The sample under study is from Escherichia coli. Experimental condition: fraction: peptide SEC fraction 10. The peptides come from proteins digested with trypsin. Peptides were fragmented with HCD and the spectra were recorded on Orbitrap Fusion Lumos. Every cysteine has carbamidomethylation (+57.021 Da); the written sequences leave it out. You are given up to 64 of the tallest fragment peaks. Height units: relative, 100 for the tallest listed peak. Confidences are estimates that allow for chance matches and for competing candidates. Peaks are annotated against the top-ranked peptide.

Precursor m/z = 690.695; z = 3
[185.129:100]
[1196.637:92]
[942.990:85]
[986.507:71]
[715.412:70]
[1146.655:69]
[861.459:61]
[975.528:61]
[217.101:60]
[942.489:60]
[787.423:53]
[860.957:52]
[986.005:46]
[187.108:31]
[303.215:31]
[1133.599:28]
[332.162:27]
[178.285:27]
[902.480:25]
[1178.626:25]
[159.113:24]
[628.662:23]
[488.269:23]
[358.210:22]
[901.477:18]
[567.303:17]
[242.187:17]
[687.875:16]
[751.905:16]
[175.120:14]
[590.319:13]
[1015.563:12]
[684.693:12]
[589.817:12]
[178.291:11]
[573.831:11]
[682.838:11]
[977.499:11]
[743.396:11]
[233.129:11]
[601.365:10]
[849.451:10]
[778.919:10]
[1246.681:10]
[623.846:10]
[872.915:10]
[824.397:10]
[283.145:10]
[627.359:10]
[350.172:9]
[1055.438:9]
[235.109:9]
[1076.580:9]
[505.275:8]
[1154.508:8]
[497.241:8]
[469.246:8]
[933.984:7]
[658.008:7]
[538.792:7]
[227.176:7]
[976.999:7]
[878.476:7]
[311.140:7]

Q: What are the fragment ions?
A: 159.113 is a2; 175.120 is y1; 187.108 is b2; 283.145 is internal YF-CO; 303.215 is y2; 311.140 is internal YF; 332.162 is b3-H2O; 350.172 is b3; 358.210 is y6(2+); 469.246 is a4; 488.269 is y8(2+); 497.241 is b4; 505.275 is y4; 538.792 is y9(2+); 567.303 is y10(2+); 623.846 is y11(2+); 628.662 is y16(3+); 684.693 is precursor-H2O(3+); 687.875 is y12(2+); 715.412 is y6; 743.396 is y13-NH3(2+); 751.905 is y13(2+); 787.423 is y14(2+); 824.397 is b7; 860.957 is y15(2+); 861.459 is y15(2+) 13C; 878.476 is y7; 933.984 is y16-NH3(2+); 942.489 is y16(2+); 942.990 is y16(2+) 13C; 975.528 is y8; 976.999 is y17-H2O(2+); 977.499 is y17-NH3(2+); 986.005 is y17(2+); 986.507 is y17(2+) 13C; 1076.580 is y9; 1133.599 is y10; 1246.681 is y11

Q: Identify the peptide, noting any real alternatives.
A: VSYFAQQLGTPYPISDKR
Chance of being right: 99%